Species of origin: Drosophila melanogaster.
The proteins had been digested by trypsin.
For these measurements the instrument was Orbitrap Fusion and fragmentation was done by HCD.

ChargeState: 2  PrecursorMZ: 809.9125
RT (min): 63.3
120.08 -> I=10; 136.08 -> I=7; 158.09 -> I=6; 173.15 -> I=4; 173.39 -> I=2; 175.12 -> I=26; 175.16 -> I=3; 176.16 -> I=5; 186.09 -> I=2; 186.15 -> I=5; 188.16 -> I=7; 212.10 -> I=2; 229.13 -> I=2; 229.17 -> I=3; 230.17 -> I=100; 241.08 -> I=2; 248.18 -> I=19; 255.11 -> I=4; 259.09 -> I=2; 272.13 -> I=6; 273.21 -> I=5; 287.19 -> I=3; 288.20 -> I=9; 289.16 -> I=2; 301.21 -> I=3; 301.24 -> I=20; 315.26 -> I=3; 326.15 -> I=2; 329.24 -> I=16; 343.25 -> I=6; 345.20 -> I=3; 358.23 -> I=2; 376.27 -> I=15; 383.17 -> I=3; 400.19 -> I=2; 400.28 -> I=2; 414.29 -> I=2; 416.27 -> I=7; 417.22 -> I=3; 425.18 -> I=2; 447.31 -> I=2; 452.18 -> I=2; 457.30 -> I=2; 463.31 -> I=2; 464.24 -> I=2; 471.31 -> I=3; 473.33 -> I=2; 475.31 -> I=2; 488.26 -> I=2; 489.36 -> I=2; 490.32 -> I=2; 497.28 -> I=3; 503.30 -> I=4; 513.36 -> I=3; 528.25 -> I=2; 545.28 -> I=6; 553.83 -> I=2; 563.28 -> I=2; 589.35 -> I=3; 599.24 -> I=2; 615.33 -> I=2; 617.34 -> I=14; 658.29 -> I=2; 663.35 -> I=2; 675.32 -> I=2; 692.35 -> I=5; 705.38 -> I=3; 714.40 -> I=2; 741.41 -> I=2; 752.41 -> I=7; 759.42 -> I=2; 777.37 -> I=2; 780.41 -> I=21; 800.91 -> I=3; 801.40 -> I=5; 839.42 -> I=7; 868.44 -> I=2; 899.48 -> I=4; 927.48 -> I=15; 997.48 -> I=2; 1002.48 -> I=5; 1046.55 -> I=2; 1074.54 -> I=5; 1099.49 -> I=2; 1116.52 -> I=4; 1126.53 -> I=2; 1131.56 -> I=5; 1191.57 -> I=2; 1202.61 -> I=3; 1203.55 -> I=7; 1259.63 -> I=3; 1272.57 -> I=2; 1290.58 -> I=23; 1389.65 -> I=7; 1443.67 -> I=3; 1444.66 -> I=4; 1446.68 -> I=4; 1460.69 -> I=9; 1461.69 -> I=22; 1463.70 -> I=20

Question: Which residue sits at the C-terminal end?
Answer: R (arginine).

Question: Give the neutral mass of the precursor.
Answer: 1617.810 Da, where the mass equals 2 times (m/z − 1.00728).

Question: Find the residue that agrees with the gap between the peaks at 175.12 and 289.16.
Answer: Delta = 114.04; match: asparagine (N) (residue mass 114.04).

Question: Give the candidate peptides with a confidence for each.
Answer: [TMT6plex]-VSSNYFFGAGANR
Est. probability: 0.99
Lower-ranked matches: nothing close

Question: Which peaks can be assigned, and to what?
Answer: 120.08 [Imm-F] | 136.08 [Imm-Y] | 158.09 [y1-NH3] | 175.12 [y1] | 186.09 [internal AN] | 230.17 [tag ion] | 272.13 [y2-NH3] | 289.16 [y2] | 301.24 [a1] | 329.24 [b1] | 400.19 [y4-NH3] | 416.27 [b2] | 417.22 [y4] | 425.18 [internal NYF] | 452.18 [internal SSNY] | 475.31 [a3] | 488.26 [y5] | 503.30 [b3] | 528.25 [y6-NH3] | 545.28 [y6] | 589.35 [a4] | 617.34 [b4] | 675.32 [y7-NH3] | 692.35 [y7] | 752.41 [a5] | 780.41 [b5] | 800.91 [precursor-H2O^2] | 801.40 [precursor-NH3^2] | 839.42 [y8] | 899.48 [a6] | 927.48 [b6] | 1002.48 [y9] | 1046.55 [a7] | 1074.54 [b7] | 1099.49 [y10-NH3] | 1116.52 [y10] | 1131.56 [b8] | 1202.61 [b9] | 1203.55 [y11] | 1259.63 [b10] | 1272.57 [y12-H2O] | 1290.58 [y12]